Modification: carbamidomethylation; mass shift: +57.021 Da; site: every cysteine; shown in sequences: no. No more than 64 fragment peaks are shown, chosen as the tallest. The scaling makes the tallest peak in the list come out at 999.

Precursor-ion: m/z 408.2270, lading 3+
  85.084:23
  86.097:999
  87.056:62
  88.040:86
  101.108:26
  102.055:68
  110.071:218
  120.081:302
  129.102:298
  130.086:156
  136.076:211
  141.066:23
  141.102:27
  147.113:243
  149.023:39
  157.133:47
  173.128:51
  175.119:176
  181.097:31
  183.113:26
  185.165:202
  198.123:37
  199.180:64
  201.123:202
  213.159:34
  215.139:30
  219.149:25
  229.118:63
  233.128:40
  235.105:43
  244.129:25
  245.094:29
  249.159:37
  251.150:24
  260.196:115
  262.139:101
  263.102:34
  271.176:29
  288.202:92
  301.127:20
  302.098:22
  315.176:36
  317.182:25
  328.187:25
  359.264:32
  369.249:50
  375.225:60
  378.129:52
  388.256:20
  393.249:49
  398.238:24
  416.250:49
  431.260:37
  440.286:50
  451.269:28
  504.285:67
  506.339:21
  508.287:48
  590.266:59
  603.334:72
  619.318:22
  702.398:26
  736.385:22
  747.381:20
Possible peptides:
1. KSTVADDFVIK	very high
Modifications: none
Monoisotopic mass: 1221.6605 Da
Error: -1.1 ppm
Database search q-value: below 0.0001
From protein: Tegumental antigen (SmTAL10, G4VRC7)
Organism: Schistosoma mansoni
Order not fixed by the main ion series: K1-T3, D6-F8
Fragment annotation:
  85.084:23 "n/a"
  86.097:999 "Imm-L/I"
  87.056:62 "n/a"
  88.040:86 "Imm-D"
  101.108:26 "a1"
  102.055:68 "n/a"
  110.071:218 "n/a"
  120.081:302 "Imm-F"
  129.102:298 "y1-H2O"
  130.086:156 "y1-NH3"
  136.076:211 "n/a"
  141.066:23 "n/a"
  141.102:27 "n/a"
  147.113:243 "y1"
  149.023:39 "n/a"
  157.133:47 "n/a"
  173.128:51 "n/a"
  175.119:176 "n/a"
  181.097:31 "n/a"
  183.113:26 "n/a"
  185.165:202 "n/a"
  198.123:37 "b2-H2O"
  199.180:64 "n/a"
  201.123:202 "n/a"
  213.159:34 "n/a"
  215.139:30 "n/a"
  219.149:25 "n/a"
  229.118:63 "n/a"
  233.128:40 "n/a"
  235.105:43 "n/a"
  244.129:25 "n/a"
  245.094:29 "n/a"
  249.159:37 "n/a"
  251.150:24 "n/a"
  260.196:115 "y2"
  262.139:101 "n/a"
  263.102:34 "n/a"
  271.176:29 "n/a"
  288.202:92 "n/a"
  301.127:20 "n/a"
  302.098:22 "internal-ADD"
  315.176:36 "n/a"
  317.182:25 "b3"
  328.187:25 "n/a"
  359.264:32 "y3"
  369.249:50 "n/a"
  375.225:60 "n/a"
  378.129:52 "internal-DDF"
  388.256:20 "a4"
  393.249:49 "n/a"
  398.238:24 "b4-H2O"
  416.250:49 "b4"
  431.260:37 "n/a"
  440.286:50 "n/a"
  451.269:28 "n/a"
  504.285:67 "n/a"
  506.339:21 "n/a"
  508.287:48 "n/a"
  590.266:59 "n/a"
  603.334:72 "n/a"
  619.318:22 "n/a"
  702.398:26 "n/a"
  736.385:22 "y6"
  747.381:20 "n/a"

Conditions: The sample comes from Schistosoma mansoni. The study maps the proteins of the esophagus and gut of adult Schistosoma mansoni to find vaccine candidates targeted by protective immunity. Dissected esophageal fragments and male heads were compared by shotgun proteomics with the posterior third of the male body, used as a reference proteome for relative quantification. Sample conditions: material: male posterior third (back end); time: adult, 45 days after mouse infection; sex: male. The protease used was trypsin.